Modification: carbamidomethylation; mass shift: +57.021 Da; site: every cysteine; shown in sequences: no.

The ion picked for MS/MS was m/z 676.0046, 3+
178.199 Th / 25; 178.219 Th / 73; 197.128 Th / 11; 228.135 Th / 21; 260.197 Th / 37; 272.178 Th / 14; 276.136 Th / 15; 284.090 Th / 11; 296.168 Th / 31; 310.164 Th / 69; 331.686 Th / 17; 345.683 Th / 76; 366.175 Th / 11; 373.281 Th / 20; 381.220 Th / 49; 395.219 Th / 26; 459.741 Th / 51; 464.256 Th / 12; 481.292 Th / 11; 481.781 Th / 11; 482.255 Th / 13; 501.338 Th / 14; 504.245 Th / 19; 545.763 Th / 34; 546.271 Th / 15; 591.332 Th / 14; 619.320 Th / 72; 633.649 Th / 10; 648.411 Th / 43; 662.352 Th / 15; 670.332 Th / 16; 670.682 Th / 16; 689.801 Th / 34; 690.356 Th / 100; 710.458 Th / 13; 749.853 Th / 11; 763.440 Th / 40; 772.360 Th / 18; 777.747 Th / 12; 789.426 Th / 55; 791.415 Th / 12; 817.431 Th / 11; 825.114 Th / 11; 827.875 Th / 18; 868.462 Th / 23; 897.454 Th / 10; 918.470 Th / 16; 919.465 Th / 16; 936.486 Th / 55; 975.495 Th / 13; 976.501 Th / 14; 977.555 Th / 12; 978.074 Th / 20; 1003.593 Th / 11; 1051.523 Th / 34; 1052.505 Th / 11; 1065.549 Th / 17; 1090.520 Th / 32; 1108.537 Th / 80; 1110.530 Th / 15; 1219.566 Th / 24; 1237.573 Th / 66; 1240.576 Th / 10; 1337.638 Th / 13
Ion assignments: {"690.356": "y5+", "345.683": "y5++", "789.426": "y6+ +V", "395.219": "y6++", "918.470": "y7+ +E", "459.741": "y7++", "1108.537": "b11+", "1237.573": "b12+ +E", "1090.520": "b11-H2O+", "545.763": "b11-H2O++", "546.271": "b11-NH3++", "1219.566": "b12-H2O+", "670.332": "prec-NH3+++", "919.465": "y7+ M+1"}
Call: DAPVATNDPAREVREETR [60%]

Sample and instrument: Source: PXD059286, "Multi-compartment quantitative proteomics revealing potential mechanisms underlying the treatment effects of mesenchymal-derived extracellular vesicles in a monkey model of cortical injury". Taxon: Macaca mulatta. Recorded for this sample: material: depleted plasma; health: cortical injury of primary motor cortex; time: 14 days after injury (before second infusion). The protease here was trypsin. The measurements used Orbitrap Fusion Lumos as the mass spectrometer and HCD for fragmentation.